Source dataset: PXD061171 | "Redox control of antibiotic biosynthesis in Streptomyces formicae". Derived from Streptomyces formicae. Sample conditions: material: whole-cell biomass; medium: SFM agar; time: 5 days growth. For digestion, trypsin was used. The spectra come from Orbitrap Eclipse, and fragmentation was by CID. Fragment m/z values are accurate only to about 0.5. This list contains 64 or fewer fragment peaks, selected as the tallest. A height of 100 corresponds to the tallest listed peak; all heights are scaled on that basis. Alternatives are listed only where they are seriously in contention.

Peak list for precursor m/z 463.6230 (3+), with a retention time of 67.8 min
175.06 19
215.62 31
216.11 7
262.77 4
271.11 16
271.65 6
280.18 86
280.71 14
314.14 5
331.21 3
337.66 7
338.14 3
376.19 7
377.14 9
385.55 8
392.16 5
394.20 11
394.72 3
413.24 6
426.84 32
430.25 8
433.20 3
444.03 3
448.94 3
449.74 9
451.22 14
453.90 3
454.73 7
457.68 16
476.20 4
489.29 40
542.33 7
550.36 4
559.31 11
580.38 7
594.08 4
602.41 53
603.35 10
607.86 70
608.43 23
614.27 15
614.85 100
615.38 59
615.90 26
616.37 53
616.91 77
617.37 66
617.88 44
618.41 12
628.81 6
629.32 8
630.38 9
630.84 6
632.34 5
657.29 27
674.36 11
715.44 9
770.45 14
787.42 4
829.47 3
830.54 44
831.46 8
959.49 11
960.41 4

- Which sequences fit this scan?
  [+304.2071]-ALILDEVRR
Certainty: very strong
Not ruled out: -

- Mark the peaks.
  {"175.06": "y1", "215.62": "y3(2+)", "271.11": "y4-18(2+)", "280.18": "y4(2+)", "314.14": "y2-17", "331.21": "y2", "337.66": "y5(2+)", "376.19": "b1", "394.20": "y6(2+)", "413.24": "y3-17", "430.25": "y3", "451.22": "y7(2+)", "457.68": "prec-18(3+)", "489.29": "b2", "542.33": "y4-17", "559.31": "y4", "602.41": "b3", "603.35": "b3 13C", "607.86": "b8(2+)", "657.29": "y5-17", "674.36": "y5", "715.44": "b4", "770.45": "y6-17", "787.42": "y6", "830.54": "b5", "831.46": "b5 13C", "959.49": "b6", "960.41": "b6 13C"}